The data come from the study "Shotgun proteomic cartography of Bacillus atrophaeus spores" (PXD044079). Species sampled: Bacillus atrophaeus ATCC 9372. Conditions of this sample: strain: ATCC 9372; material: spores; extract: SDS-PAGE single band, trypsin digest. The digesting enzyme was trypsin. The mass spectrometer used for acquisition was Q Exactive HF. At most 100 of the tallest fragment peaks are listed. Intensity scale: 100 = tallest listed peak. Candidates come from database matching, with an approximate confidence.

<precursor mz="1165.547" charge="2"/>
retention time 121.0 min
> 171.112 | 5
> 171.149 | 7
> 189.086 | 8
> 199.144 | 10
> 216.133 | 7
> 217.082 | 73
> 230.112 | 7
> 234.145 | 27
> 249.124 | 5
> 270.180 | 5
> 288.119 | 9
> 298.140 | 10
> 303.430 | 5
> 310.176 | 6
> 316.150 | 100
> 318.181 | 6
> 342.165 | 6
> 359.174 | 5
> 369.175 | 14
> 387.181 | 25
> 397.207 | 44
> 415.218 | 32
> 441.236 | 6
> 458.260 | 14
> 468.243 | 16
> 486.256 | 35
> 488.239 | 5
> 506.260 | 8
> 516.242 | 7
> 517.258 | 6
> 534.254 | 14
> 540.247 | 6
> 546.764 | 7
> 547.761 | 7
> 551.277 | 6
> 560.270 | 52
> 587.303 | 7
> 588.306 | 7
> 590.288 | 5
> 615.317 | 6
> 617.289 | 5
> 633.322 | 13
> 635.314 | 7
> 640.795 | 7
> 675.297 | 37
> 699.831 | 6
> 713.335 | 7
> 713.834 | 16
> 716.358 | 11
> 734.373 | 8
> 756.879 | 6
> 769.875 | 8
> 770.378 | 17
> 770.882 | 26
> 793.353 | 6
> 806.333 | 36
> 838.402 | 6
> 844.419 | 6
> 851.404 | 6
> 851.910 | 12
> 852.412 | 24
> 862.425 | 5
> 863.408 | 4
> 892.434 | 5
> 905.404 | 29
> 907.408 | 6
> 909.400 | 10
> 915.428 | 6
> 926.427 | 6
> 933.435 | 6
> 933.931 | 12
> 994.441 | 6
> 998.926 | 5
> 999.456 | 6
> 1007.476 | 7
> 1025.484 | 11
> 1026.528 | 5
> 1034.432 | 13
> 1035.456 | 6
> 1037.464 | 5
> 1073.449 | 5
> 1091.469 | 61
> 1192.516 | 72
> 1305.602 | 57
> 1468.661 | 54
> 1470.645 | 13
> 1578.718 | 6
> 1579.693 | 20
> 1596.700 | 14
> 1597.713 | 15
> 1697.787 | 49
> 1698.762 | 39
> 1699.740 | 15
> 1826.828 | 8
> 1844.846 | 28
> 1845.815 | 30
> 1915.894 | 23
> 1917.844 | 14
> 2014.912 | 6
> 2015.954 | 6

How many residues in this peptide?
20 residues long.

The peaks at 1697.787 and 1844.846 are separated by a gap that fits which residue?
Observed difference: 147.059. Matching residue: phenylalanine (F). Residue mass: 147.068.

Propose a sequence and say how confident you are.
SEVVAFTQYLTGEVMDYYSK (99%)

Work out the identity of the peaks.
234.15 is y2 +SK | 397.21 is y3 +Y | 560.27 is y4 +Y | 675.30 is y5 +D | 806.33 is y6 +M | 905.40 is y7 +V | 1091.47 is y9 +GE | 1192.52 is y10 +T | 1305.60 is y11 +L | 1468.66 is y12 +Y | 1697.79 is y14 +TQ | 1844.85 is y15 +F | 1915.89 is y16 +A | 217.08 is b2 +SE | 316.15 is b3 +V | 415.22 is b4 +V | 486.26 is b5 +A | 633.32 is b6 +F | 734.37 is b7 +T | 862.43 is b8 +Q | 1025.48 is b9 +Y | 216.13 is y2-H2O | 1073.45 is y9-H2O | 1578.72 is y13-H2O | 1579.69 is y13-NH3 | 1826.83 is y15-H2O | 999.46 is y17-NH3 2+ | 298.14 is b3-H2O | 468.24 is b5-H2O | 615.32 is b6-H2O | 716.36 is b7-H2O | 844.42 is b8-H2O | 1007.48 is b9-H2O | 189.09 is a2 | 458.26 is a5 | 171.11 is int. VA | 171.15 is int. VV-CO | 199.14 is int. VV | 230.11 is int. TQ | 249.12 is int. FT | 270.18 is int. VVA | 288.12 is int. TGE | 318.18 is int. VAF | 506.26 is int. TQYL | 540.25 is int. FTQY

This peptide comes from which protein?
Lipoprotein (BATR1942_00845, A0ABM5LTH2), residues 344 to 363.

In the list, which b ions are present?
b2, b3, b4, b5, b6, b7, b8 and b9.

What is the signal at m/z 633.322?
m/z 633.322 = b6; the first 6 residues (SEVVAF), charge 1+.